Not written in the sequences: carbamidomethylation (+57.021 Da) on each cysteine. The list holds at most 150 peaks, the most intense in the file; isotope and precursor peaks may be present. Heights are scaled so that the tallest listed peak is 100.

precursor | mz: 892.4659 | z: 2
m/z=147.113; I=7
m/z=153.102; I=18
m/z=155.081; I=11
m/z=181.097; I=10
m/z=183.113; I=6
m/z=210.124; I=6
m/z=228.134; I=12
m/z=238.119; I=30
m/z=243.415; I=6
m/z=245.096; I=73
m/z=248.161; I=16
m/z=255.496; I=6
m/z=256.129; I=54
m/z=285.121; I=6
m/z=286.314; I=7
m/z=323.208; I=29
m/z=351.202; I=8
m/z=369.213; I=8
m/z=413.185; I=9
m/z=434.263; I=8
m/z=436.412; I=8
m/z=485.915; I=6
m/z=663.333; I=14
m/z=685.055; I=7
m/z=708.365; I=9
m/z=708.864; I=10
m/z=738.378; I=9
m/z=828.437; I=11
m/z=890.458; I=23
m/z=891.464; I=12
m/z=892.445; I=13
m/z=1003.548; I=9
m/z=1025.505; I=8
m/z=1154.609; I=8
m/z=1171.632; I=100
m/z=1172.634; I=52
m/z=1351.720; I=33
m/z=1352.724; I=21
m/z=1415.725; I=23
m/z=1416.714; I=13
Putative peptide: (+26)-AGTLPM(ox)PAININDSVTK [leaning]; else (+26)-AGTLP(ox)MPAININDSVTK [doubtful]
The peaks do not settle the modification site.
Precursor neutral mass: 1782.917 Da
Ions assigned, taking the likeliest candidate: 147.113 [y1]; 248.161 [y2]; 434.263 [y4]; 663.333 [y6]; 890.458 [y8]; 1003.548 [y9]; 1171.632 [y11]; 1415.725 [y13]; 708.365 [y13++]; 155.081 [b2]; 256.129 [b3]; 369.213 [b4]; 1154.609 [y11-NH3]; 1351.720 [y13-CH4SO]; 238.119 [b3-H2O]; 351.202 [b4-H2O]; 228.134 [a3]; 245.096 [PM(ox) internal]; 413.185 [PM(ox)PA internal]; 708.864 [y13++ 13C]; 891.464 [y8 13C]; 1172.634 [y11 13C]; 1352.724 [y13-CH4SO 13C]

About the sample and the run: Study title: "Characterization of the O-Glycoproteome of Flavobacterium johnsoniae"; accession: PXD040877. Organism(s): Flavobacterium johnsoniae UW101. Sample conditions: strain: UW101; extract: SDS-PAGE gel bands, trypsin digest. The protein sample was treated with trypsin for digestion. The measurements were made on Orbitrap Fusion Lumos.